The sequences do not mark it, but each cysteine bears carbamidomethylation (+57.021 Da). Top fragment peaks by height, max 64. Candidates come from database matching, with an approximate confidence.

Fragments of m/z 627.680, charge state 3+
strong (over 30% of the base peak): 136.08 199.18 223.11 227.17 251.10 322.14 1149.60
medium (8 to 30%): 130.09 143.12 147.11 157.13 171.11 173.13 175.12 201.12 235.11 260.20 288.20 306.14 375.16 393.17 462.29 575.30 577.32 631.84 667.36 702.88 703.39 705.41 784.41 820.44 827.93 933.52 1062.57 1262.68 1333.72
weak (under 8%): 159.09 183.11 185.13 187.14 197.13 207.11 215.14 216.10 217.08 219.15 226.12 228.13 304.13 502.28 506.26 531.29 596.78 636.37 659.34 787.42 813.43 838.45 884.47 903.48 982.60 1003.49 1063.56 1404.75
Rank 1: ILSYAALSELDKDTTLK, probability 99%
PTMs: none | Molecular formula: C84H141N19O29 | Intensity explained: 81% | Backbone bonds with an ion: 15 of 16 | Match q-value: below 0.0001 | From protein: Uncharacterized protein (PTTT1_LOCUS34, A0A8J9RYH5) | Precursor neutral mass: 1880.018 Da | Stretches of unproven order: none
Peak labels: a2 (199.18), y10 (1149.60), internal SYA (322.14), imm Y (136.08), internal SY-CO (223.11), b2 (227.17), internal SY (251.10), internal SYAA (393.17), y11 (1262.68), y1 (147.11), y13²⁺ (702.88), y15²⁺ (827.93), y6 (705.41), y10²⁺ (575.30), internal LS (201.12), y7 (820.44), y8 (933.52), y1-NH3 (130.09), y12²⁺ (667.36), y4 (462.29), y12 (1333.72), internal YAA (306.14), y11²⁺ (631.84), y2 (260.20), y9 (1062.57), y5 (577.32), internal YA (235.11), internal AL-CO (157.13), internal LS-CO (173.13), y14²⁺ (784.41), internal AL (185.13), y13 (1404.75), internal TL-CO (187.14), y16²⁺ (884.47), internal LS-H2O (183.11), internal YA-CO (207.11), internal SYA-H2O (304.13), internal SE (217.08), internal TL (215.14), internal TL-H2O (197.13)

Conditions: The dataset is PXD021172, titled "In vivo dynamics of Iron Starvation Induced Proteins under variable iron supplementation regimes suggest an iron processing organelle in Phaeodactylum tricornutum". This one is from Phaeodactylum tricornutum. Experimental condition: material: cells. The sample was digested using trypsin. Measurements were performed with Q Exactive Plus as the instrument.